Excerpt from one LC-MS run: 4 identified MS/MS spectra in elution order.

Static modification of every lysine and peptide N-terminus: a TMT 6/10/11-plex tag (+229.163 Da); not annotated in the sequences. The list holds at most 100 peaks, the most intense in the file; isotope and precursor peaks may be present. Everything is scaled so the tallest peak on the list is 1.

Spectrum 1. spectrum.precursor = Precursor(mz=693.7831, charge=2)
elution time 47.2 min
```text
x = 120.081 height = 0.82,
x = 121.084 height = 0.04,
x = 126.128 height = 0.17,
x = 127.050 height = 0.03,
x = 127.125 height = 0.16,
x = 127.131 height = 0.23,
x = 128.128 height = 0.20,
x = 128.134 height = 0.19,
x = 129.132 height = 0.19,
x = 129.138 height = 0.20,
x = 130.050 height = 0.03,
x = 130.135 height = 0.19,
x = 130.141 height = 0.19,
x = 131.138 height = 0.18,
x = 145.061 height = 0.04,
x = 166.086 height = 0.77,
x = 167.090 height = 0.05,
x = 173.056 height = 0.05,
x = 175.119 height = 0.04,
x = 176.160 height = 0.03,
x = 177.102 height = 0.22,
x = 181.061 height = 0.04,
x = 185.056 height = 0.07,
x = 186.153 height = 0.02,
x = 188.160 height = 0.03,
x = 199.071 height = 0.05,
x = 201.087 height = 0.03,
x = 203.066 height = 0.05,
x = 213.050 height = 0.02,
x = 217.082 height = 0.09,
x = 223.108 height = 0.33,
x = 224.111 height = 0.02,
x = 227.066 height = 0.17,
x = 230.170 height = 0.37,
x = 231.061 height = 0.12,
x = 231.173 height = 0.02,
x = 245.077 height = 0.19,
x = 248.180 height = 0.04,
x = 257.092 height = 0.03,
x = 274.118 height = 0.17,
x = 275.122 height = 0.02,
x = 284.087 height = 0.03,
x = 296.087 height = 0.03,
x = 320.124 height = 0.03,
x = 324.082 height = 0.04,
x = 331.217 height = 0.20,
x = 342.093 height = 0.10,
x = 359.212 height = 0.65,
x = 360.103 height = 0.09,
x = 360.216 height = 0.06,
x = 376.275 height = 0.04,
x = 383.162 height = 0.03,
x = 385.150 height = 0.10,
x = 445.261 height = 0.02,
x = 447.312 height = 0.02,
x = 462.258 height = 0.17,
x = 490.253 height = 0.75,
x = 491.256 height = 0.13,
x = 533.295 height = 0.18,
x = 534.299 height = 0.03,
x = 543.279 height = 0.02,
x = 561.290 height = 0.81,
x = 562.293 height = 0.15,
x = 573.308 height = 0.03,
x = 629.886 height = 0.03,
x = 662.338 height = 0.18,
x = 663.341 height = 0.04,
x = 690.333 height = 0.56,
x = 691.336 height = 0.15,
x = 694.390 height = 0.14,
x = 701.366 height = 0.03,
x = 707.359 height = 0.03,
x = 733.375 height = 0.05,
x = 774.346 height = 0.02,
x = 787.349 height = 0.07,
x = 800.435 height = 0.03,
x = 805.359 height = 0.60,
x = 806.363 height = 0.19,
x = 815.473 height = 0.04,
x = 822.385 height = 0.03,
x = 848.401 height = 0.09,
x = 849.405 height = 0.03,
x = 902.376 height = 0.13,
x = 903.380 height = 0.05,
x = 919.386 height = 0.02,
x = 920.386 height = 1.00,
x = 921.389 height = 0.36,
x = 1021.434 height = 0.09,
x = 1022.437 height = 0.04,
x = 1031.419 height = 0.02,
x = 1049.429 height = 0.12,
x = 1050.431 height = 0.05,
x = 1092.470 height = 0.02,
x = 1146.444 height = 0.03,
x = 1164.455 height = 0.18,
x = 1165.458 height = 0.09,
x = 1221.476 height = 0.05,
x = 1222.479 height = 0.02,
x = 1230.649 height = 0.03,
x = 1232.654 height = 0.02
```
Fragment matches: 120.081 = imm F; 121.084 = imm F isotope; 126.128 = reporter; 127.125 = reporter; 127.131 = reporter; 128.128 = reporter; 128.134 = reporter; 129.132 = reporter; 129.138 = reporter; 130.135 = reporter; 130.141 = reporter; 131.138 = reporter; 145.061 = int DG-CO; 166.086 = y1; 167.090 = y1 isotope; 173.056 = int DG; 201.087 = int AE; 203.066 = int DD-CO; 217.082 = int ED-CO; 223.108 = y2; 224.111 = y2 isotope; 227.066 = int ED-H2O; 230.170 = whole tag; 231.061 = int DD; 231.173 = whole tag isotope; 245.077 = int ED; 320.124 = y3-H2O; 331.217 = a1; 342.093 = int EDD-H2O; 359.212 = b1; 360.103 = int EDD; 360.216 = b1 isotope; 462.258 = a2; 490.253 = b2; 491.256 = b2 isotope; 533.295 = a3; 534.299 = a3 isotope; 543.279 = b3-H2O; 561.290 = b3; 562.293 = b3 isotope; 662.338 = a4; 663.341 = a4 isotope; 690.333 = b4; 691.336 = b4 isotope; 787.349 = b5-H2O; 805.359 = b5; 806.363 = b5 isotope; 902.376 = b6-H2O; 903.380 = b6-H2O isotope; 920.386 = b6; 921.389 = b6 isotope; 1021.434 = a7; 1022.437 = a7 isotope; 1031.419 = b7-H2O; 1049.429 = b7; 1050.431 = b7 isotope; 1146.444 = b8-H2O; 1164.455 = b8; 1165.458 = b8 isotope; 1221.476 = b9; 1222.479 = b9 isotope
Call: EMAEDDEDGF
Confidence in the match: 99%
Other possibilities: none in contention
Modifications: only the fixed ones
Formula: C54[13C]4H84N11[15N]O25S
Calculated mass: 1385.5496 Da
Intensity explained: 87%
Looks chimeric with: EVDQVINVSR (2+), giving 175.119 = y1; 573.308 = b3; 701.366 = b4; 800.435 = b5; 815.473 = y7

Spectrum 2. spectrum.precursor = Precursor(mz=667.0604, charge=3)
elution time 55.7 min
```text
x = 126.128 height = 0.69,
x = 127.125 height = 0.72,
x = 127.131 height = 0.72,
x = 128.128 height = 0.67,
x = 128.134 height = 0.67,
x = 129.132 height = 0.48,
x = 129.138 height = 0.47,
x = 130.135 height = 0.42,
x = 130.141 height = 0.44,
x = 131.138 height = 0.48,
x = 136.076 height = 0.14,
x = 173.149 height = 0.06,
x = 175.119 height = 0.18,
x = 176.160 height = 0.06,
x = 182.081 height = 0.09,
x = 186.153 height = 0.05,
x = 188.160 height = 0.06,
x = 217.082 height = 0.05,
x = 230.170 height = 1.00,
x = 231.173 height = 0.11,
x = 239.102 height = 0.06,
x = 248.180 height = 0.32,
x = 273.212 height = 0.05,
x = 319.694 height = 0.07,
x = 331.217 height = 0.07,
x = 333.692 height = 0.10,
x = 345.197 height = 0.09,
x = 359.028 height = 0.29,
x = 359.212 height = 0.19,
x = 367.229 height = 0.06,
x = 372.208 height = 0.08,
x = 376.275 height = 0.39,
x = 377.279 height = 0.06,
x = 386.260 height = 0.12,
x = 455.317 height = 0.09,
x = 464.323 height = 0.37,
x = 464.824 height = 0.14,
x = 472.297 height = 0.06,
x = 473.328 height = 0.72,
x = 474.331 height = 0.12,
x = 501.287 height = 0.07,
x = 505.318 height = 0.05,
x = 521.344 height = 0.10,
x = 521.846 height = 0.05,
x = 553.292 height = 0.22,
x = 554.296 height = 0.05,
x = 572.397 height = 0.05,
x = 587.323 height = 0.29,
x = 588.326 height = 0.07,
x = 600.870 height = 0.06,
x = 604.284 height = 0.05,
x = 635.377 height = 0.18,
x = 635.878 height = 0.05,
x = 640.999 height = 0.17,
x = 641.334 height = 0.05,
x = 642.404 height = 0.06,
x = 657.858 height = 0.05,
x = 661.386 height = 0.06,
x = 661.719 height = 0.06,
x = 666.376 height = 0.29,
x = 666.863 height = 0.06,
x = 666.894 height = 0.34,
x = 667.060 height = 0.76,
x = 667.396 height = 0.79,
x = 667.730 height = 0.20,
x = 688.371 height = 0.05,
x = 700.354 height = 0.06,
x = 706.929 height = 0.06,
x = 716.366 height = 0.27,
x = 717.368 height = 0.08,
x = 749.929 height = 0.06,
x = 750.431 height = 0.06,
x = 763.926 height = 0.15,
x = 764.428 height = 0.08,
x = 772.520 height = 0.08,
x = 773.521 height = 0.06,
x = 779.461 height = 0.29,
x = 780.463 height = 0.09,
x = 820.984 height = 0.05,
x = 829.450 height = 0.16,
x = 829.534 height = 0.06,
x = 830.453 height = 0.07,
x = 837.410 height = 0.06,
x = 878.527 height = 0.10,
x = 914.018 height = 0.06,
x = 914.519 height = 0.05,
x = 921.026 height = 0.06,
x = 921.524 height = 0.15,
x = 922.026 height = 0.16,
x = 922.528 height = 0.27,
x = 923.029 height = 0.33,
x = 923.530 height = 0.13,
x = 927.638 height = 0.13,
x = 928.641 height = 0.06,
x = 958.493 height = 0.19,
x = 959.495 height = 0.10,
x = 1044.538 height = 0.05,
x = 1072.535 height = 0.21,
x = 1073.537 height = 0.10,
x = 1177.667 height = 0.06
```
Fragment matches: 126.128 = reporter; 127.125 = reporter; 127.131 = reporter; 128.128 = reporter; 128.134 = reporter; 129.132 = reporter; 129.138 = reporter; 130.135 = reporter; 130.141 = reporter; 131.138 = reporter; 230.170 = whole tag; 231.173 = whole tag isotope; 331.217 = a1; 359.212 = b1; 376.275 = y1; 377.279 = y1 isotope; 455.317 = y2-H2O; 464.323 = y4++; 464.824 = y4++ isotope; 472.297 = b2; 473.328 = y2; 474.331 = y2 isotope; 521.344 = y5++; 521.846 = y5++ isotope; 587.323 = b3; 588.326 = b3 isotope; 642.404 = y7++; 661.386 = prec-NH3+++; 661.719 = prec-NH3+++ isotope; 667.060 = prec+++; 667.396 = prec+++ isotope; 667.730 = prec+++ 2nd isotope; 688.371 = a4; 706.929 = y8++; 716.366 = b4; 717.368 = b4 isotope; 763.926 = b9++; 764.428 = b9++ isotope; 820.984 = y10++; 829.450 = b5; 830.453 = b5 isotope; 927.638 = y4; 928.641 = y4 isotope; 958.493 = b6; 959.495 = b6 isotope; 1044.538 = a7; 1072.535 = b7; 1073.537 = b7 isotope
Call: ELDELENPKPK
Confidence in the match: 99%
Other possibilities: none in contention
Modifications: only the fixed ones
Formula: C81[13C]12H154N17[15N]3O27
Calculated mass: 1998.1606 Da
Intensity explained: 69%

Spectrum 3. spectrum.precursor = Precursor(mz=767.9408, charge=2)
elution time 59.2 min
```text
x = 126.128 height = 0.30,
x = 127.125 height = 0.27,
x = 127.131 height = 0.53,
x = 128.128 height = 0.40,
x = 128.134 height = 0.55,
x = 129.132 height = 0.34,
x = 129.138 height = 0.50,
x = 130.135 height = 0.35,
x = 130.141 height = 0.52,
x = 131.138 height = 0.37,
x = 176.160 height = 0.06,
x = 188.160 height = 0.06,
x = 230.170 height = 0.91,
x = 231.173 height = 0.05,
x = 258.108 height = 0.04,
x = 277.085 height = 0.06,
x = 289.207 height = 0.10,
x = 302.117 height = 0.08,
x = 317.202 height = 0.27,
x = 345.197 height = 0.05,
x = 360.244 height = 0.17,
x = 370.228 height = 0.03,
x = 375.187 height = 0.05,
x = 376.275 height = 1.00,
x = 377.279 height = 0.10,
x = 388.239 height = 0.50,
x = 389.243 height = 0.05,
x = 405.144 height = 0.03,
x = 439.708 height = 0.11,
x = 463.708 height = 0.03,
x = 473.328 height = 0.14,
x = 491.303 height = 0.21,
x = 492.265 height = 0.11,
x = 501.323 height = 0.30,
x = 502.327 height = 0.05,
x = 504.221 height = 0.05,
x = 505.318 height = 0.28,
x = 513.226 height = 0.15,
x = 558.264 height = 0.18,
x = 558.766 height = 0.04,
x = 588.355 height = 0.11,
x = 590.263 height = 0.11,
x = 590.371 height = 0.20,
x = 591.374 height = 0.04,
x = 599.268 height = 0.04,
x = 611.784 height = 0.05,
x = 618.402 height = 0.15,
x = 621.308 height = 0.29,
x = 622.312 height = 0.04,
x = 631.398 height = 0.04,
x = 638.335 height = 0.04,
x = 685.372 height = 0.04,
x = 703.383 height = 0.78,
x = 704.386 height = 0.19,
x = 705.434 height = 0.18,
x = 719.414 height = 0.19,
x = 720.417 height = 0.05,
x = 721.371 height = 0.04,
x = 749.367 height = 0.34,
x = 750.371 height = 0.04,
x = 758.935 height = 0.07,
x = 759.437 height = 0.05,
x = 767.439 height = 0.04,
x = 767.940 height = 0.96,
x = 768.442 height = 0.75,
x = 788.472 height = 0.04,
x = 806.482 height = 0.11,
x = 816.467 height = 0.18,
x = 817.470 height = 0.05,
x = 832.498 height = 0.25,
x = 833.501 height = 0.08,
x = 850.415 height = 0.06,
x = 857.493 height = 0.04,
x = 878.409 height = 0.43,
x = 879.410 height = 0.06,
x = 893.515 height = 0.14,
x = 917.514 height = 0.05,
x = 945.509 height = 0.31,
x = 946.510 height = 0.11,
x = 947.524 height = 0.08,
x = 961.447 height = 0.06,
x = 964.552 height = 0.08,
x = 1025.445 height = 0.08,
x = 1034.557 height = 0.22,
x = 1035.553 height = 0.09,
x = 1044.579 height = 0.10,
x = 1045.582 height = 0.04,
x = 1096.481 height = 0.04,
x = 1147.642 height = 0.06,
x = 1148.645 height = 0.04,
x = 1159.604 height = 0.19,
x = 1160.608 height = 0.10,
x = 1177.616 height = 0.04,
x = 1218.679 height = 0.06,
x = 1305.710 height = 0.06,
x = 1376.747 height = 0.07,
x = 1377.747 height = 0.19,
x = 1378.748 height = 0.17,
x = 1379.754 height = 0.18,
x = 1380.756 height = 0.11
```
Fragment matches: 126.128 = reporter; 127.125 = reporter; 127.131 = reporter; 128.128 = reporter; 128.134 = reporter; 129.132 = reporter; 129.138 = reporter; 130.135 = reporter; 130.141 = reporter; 131.138 = reporter; 230.170 = whole tag; 231.173 = whole tag isotope; 289.207 = a1; 317.202 = b1; 360.244 = a2; 370.228 = b2-H2O; 376.275 = y1; 377.279 = y1 isotope; 388.239 = b2; 389.243 = b2 isotope; 473.328 = a3; 491.303 = y2; 501.323 = b3; 502.327 = b3 isotope; 588.355 = b4; 590.371 = y3; 591.374 = y3 isotope; 685.372 = b5-H2O; 703.383 = b5; 704.386 = b5 isotope; 719.414 = y4; 720.417 = y4 isotope; 758.935 = prec-H2O++; 759.437 = prec-H2O++ isotope; 767.940 = prec++; 768.442 = prec++ isotope; 788.472 = a6; 816.467 = b6; 817.470 = b6 isotope; 832.498 = y5; 833.501 = y5 isotope; 917.514 = a7; 945.509 = b7; 946.510 = b7 isotope; 1034.557 = y7; 1035.553 = y7 isotope; 1044.579 = b8; 1045.582 = b8 isotope; 1147.642 = y8; 1148.645 = y8 isotope; 1159.604 = b9; 1160.608 = b9 isotope; 1218.679 = y9
Call: SAISDIEVDK
Confidence in the match: 99%
Other possibilities: none in contention
Modifications: only the fixed ones
Formula: C61[13C]8H117N13[15N]2O23
Calculated mass: 1533.8656 Da
Intensity explained: 74%

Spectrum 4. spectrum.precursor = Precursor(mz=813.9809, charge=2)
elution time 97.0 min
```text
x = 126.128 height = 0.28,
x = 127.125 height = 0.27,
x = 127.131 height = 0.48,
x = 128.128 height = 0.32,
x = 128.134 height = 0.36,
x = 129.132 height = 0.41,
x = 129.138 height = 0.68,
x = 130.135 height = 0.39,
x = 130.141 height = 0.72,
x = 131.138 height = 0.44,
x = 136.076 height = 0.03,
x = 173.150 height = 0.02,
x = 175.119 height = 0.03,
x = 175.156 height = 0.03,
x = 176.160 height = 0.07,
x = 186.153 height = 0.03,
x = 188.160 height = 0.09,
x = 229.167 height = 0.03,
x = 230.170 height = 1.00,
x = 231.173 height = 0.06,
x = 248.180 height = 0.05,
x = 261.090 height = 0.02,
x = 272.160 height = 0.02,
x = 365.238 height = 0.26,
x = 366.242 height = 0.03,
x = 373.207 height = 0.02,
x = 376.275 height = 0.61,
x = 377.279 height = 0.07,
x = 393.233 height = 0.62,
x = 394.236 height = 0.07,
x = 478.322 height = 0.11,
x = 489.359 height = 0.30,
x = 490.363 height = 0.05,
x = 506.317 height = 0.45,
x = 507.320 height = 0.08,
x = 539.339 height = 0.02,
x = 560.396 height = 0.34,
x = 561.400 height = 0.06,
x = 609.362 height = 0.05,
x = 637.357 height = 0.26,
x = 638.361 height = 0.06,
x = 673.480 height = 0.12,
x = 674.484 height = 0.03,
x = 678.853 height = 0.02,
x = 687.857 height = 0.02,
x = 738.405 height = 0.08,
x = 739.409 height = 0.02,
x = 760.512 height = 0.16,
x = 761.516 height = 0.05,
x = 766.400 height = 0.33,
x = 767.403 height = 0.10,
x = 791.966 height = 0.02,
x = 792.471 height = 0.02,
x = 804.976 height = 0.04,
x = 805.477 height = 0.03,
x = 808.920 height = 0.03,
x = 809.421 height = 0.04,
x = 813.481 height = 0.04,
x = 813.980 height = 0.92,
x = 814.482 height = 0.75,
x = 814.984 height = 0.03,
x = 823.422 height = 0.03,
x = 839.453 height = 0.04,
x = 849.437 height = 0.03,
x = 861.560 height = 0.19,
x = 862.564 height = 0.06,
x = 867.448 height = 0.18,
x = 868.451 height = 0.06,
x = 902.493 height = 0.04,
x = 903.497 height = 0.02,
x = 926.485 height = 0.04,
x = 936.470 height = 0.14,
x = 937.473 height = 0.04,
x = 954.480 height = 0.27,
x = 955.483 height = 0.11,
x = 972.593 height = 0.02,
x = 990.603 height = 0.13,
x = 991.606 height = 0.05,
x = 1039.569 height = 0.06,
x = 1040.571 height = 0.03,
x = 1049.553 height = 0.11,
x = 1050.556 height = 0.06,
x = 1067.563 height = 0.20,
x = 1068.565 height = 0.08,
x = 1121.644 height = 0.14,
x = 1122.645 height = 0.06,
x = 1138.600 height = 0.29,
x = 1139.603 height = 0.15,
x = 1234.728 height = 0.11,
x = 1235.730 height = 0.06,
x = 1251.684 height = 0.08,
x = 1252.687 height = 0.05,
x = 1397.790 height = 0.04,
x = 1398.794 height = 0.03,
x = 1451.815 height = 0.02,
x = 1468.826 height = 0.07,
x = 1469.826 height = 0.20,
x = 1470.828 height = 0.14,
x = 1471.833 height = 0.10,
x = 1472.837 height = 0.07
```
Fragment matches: 126.128 = reporter; 127.125 = reporter; 127.131 = reporter; 128.128 = reporter; 128.134 = reporter; 129.132 = reporter; 129.138 = reporter; 130.135 = reporter; 130.141 = reporter; 131.138 = reporter; 136.076 = imm Y; 230.170 = whole tag; 231.173 = whole tag isotope; 261.090 = int ME; 272.160 = int SLA; 365.238 = a1; 366.242 = a1 isotope; 373.207 = int TSLA; 376.275 = y1; 377.279 = y1 isotope; 393.233 = b1; 394.236 = b1 isotope; 478.322 = a2; 489.359 = y2; 490.363 = y2 isotope; 506.317 = b2; 507.320 = b2 isotope; 560.396 = y3; 561.400 = y3 isotope; 609.362 = a3; 637.357 = b3; 638.361 = b3 isotope; 673.480 = y4; 674.484 = y4 isotope; 738.405 = a4; 739.409 = a4 isotope; 760.512 = y5; 761.516 = y5 isotope; 766.400 = b4; 767.403 = b4 isotope; 804.976 = prec-H2O++; 805.477 = prec-H2O++ isotope; 813.980 = prec++; 814.482 = prec++ isotope; 814.984 = prec++ 2nd isotope; 839.453 = a5; 849.437 = b5-H2O; 861.560 = y6; 862.564 = y6 isotope; 867.448 = b5; 868.451 = b5 isotope; 926.485 = a6; 936.470 = b6-H2O; 937.473 = b6-H2O isotope; 954.480 = b6; 955.483 = b6 isotope; 972.593 = y7-H2O; 990.603 = y7; 991.606 = y7 isotope; 1039.569 = a7; 1040.571 = a7 isotope; 1049.553 = b7-H2O; 1050.556 = b7-H2O isotope; 1067.563 = b7; 1068.565 = b7 isotope; 1121.644 = y8; 1122.645 = y8 isotope; 1138.600 = b8; 1139.603 = b8 isotope; 1234.728 = y9; 1235.730 = y9 isotope; 1251.684 = b9; 1252.687 = b9 isotope
Call: YLMETSLAIK
Confidence in the match: 99%
Other possibilities: none in contention
Modifications: only the fixed ones
Formula: C69[13C]8H129N13[15N]2O20S
Calculated mass: 1625.9468 Da
Intensity explained: 92%

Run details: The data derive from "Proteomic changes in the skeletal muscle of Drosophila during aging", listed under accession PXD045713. Sample organism: Drosophila melanogaster. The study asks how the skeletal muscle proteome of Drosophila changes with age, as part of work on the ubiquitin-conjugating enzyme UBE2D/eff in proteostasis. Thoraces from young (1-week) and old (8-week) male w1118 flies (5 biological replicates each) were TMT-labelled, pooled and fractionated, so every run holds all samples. Thoraces (50 per sample) homogenised in 8 M urea, LysC/trypsin digestion, TMT 10-plex labelling, pooled, basic pH reverse-phase fractionation, acidic pH C18 nanoLC-MS/MS on Orbitrap Fusion, data-dependent HCD. Experimental condition: run type: fraction series; strain: w1118; material: thorax (skeletal muscle), male; mixed conditions: age 1 week and 8 weeks; fraction: 8. Protease used: trypsin. The peptide ions were fragmented by HCD; the mass spectrometer was Orbitrap Fusion.